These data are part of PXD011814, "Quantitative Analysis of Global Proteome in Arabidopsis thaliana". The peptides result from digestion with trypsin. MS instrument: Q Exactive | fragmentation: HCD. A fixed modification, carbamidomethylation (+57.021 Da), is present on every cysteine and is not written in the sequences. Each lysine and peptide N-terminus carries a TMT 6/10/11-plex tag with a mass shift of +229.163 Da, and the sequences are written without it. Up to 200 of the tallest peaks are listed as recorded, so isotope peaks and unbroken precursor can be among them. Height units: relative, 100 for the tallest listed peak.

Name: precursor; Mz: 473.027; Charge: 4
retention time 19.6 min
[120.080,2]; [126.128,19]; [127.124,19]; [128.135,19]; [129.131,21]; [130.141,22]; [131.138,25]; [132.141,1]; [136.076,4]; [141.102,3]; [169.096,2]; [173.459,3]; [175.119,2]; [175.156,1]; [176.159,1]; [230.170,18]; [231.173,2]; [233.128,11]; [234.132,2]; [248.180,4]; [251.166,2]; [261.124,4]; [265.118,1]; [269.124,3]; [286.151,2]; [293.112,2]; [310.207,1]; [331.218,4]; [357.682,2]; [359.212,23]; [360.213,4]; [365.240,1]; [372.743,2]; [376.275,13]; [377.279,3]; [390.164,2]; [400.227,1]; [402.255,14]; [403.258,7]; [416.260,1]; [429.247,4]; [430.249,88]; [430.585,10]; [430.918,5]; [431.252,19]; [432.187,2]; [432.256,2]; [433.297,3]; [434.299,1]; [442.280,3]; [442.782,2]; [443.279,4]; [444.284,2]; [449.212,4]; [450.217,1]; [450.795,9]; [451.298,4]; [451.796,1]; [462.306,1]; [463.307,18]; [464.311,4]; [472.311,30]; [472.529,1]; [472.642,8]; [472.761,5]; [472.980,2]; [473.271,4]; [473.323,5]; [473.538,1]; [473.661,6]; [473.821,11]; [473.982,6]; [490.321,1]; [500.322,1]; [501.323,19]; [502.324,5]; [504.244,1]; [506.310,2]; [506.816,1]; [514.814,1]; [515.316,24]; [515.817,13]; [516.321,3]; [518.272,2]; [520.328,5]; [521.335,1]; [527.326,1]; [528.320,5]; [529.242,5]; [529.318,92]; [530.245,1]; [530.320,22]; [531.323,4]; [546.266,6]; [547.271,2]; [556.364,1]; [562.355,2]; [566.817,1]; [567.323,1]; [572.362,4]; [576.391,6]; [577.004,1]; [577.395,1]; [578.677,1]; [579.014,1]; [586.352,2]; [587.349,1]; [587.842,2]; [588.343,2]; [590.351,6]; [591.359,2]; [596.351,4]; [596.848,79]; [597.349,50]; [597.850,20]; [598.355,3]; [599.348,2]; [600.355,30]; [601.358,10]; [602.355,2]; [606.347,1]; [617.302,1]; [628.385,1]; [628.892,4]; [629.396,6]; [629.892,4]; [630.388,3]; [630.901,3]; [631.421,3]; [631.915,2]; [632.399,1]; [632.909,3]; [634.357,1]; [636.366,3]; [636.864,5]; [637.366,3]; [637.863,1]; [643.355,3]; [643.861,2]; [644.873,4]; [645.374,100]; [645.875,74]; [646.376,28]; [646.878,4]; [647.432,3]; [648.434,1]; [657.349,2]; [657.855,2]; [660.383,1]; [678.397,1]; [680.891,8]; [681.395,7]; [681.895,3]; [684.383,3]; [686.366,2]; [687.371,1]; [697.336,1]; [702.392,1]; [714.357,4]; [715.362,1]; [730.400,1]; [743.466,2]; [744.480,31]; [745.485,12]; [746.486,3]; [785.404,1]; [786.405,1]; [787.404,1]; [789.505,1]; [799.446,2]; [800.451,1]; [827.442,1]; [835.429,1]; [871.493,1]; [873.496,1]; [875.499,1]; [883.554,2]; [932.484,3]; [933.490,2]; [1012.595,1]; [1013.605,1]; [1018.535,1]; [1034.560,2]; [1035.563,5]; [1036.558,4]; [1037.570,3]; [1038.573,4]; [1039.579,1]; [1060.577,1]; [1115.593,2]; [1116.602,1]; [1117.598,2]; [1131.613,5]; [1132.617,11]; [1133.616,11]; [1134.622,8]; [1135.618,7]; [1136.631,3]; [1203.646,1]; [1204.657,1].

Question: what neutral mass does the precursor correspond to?
1888.079 Da, the result of (m/z minus 1.00728) times 4.

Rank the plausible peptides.
EAVAPYERPALSK
ID confidence: very high
Alternatives: none

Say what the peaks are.
  376.28 y1
  463.31 y2
  576.39 y3
  647.43 y4
  744.48 y5
  372.74 y5^2
  450.80 y6^2
  515.32 y7^2
  596.85 y8^2
  645.37 y9^2
  680.89 y10^2
  359.21 b1
  430.25 b2
  529.32 b3
  600.36 b4
  657.35 b10^2
  883.55 y6-NH3
  442.28 y6-NH3^2
  1012.60 y7-NH3
  506.31 y7-H2O^2
  587.84 y8-H2O^2
  636.37 y9-H2O^2
  636.86 y9-NH3^2
  331.22 a1
  402.26 a2
  501.32 a3
  572.36 a4
  141.10 int AP-CO
  169.10 int AP
  233.13 int PY-CO
  261.12 int PY
  265.12 int YE-CO
  286.15 int ER
  293.11 int YE
  390.16 int PYE
  449.21 int YER
  546.27 int PYER
  714.36 int PYERPA
  136.08 immonium Y
  230.17 cleaved tag
  126.13 reporter
  127.12 reporter
  128.14 reporter
  129.13 reporter
  130.14 reporter
  131.14 reporter
  132.14 reporter+i
  231.17 cleaved tag+i
  234.13 int PY-CO+i
  360.21 b1+i
  377.28 y1+i
  403.26 a2+i
  431.25 b2+i
  432.26 b2+2i
  442.78 y6-NH3^2+i
  450.22 int YER+i
  451.30 y6^2+i
  451.80 y6^2+2i
  464.31 y2+i
  502.32 a3+i
  506.82 y7-H2O^2+i
  515.82 y7^2+i
  516.32 y7^2+2i
  530.32 b3+i
  531.32 b3+2i
  547.27 int PYER+i
  577.40 y3+i
  588.34 y8-H2O^2+i
  597.35 y8^2+i
  597.85 y8^2+2i
  598.36 y8^2+3i
  601.36 b4+i
  637.37 y9-NH3^2+i
  637.86 y9-NH3^2+2i
  645.88 y9^2+i
  646.38 y9^2+2i
  646.88 y9^2+3i
  648.43 y4+i
  657.86 b10^2+i
  681.40 y10^2+i
  681.90 y10^2+2i
  715.36 int PYERPA+i
  745.49 y5+i
  746.49 y5+2i
  1013.61 y7-NH3+i

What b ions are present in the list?
b1, b2, b3, b4 and b10.

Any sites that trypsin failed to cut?
Missed sites: 0.

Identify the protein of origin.
Monodehydroascorbate reductase 1, peroxisomal (MDAR1, Q9LFA3), residues 40 to 52; the same sequence is also encoded elsewhere (other genes: 1).

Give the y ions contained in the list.
y1, y2, y3, y4, y5, y6, y7, y8, y9 and y10.